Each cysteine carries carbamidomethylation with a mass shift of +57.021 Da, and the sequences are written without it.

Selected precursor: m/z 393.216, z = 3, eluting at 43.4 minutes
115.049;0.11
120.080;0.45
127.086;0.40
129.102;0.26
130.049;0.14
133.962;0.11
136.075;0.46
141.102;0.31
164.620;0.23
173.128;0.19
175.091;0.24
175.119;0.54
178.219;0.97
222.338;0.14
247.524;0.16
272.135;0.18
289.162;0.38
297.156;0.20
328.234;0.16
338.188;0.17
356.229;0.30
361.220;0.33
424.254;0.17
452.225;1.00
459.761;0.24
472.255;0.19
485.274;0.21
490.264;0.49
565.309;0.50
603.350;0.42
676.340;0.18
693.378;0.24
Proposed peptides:
#1 K[GG]LEQLYNR [confident, 99%]
Chemical formula: C51H84N16O16
Monoisotopic mass: 1176.6251 Da
Cleavages seen: 6 of 7
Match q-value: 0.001
From protein: DCN1-like protein 1 (DCUN1D1, Q96GG9)
Protein positions: 64-71
Protein's organism: Homo sapiens
Residues the ladder does not order: K1-L2
Peak identities: 136.075 Imm-Y, 175.119 y1+, 272.135 y2-NH3+, 289.162 y2+, 328.234 a2+, 356.229 b2+, 452.225 y3+, 485.274 b3+, 565.309 y4+, 676.340 y5-NH3+

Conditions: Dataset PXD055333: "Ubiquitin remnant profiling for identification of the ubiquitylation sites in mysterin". The material is from Homo sapiens. Conditions of this sample: strain: HEK293T; material: cells; extract: K-ε-GG ubiquitin remnant peptide enrichment. Digest: trypsin. The fragmentation method was HCD, and the measurements were made on Orbitrap Fusion Lumos.